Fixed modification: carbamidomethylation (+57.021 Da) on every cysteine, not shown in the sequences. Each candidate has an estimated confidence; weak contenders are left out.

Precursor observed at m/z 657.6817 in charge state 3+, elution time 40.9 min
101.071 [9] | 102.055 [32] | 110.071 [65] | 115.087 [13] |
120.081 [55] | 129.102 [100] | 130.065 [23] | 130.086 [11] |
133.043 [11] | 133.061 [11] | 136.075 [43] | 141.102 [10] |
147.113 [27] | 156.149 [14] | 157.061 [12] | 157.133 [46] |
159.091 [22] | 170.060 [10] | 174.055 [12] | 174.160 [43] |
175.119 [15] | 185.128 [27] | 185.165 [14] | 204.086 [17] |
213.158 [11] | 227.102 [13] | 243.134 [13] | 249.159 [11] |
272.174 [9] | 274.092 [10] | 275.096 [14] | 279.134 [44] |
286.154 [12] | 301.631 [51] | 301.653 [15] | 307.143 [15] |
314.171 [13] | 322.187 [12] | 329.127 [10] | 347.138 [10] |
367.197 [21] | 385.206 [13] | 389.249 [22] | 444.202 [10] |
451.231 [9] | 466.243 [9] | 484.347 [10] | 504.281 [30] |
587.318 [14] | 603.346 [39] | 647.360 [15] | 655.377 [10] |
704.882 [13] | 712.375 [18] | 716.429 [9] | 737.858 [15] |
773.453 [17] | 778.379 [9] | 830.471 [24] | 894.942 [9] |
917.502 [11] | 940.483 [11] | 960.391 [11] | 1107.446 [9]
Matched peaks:
mz,ion
110.07,immonium H
115.09,a2
136.08,immonium Y
175.12,y1
322.19,int. AIH
385.21,int. GVID
389.25,y3
504.28,y4
603.35,y5
712.38,b7
716.43,y6
773.45,y7
830.47,y8
917.50,y9
940.48,b9
Candidate: AAIHYGVIDNSGGLVDITR (prob. 0.99)
Modified residues: none | Molecular formula: C86H139N25O28 | Mass error: +0.6 ppm | Backbone bonds with an ion: 10 of 18 | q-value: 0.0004 | Species: Xenopus laevis | Residues the ladder does not order: A1-V7, I8-D9, I17-T18

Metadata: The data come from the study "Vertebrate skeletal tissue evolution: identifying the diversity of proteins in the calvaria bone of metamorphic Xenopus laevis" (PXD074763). This one is from Xenopus laevis. Digestion protease: trypsin. Spectra were recorded on Q Exactive HF-X using HCD fragmentation.